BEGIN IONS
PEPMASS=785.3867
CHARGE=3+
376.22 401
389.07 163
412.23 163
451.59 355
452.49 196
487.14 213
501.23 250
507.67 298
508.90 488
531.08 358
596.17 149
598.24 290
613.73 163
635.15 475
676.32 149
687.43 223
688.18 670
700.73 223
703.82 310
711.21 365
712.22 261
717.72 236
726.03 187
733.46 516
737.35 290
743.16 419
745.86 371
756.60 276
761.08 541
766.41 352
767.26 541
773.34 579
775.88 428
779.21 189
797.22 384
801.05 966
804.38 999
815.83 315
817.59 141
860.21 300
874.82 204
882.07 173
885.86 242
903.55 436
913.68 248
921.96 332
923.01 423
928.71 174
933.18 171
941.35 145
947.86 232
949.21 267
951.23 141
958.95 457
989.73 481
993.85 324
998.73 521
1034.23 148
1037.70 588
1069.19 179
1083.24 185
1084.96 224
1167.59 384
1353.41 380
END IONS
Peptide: [TMT6plex]-IS[Phospho]PEQHWDFTAEDLK[TMT6plex] (prob. 0.99)
Mods: a TMT 6/10/11-plex tag on the N-terminus, phosphorylation on S2 and a TMT 6/10/11-plex tag on K15; Monoisotopic mass: 2353.1397 Da; Precursor mass error: -0.6 ppm; Share of listed intensity explained: 24%; Bond coverage: 8 of 14; Species: Homo sapiens; Measured neutral mass: 2353.138 Da; Order taken from the database: I1-S2, E4-Q5, D8-T10, E12-L14
Peak annotations:
376.22 y1+
412.23 b2-H3PO4+
501.23 b6++
676.32 b9-H3PO4++
733.46 y4+
745.86 y10++
766.41 b5-H3PO4+
775.88 b10++
804.38 y5+
874.82 y12++
923.01 y13++
989.73 b14++
1167.59 y8+

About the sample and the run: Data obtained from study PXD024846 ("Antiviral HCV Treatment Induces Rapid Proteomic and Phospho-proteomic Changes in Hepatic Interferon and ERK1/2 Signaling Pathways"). Species of origin: Homo sapiens. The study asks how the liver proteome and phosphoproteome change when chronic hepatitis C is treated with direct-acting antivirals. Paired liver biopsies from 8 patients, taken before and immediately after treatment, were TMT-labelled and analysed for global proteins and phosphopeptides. Sample details: material: liver biopsy; clinical group: chronic hepatitis C virus infection; treatment: before and after direct-acting antiviral therapy mixed in TMT plex. The experiment used Orbitrap Fusion as its mass spectrometer. Low-resolution MS/MS; allow 0.5 m/z on fragment masses.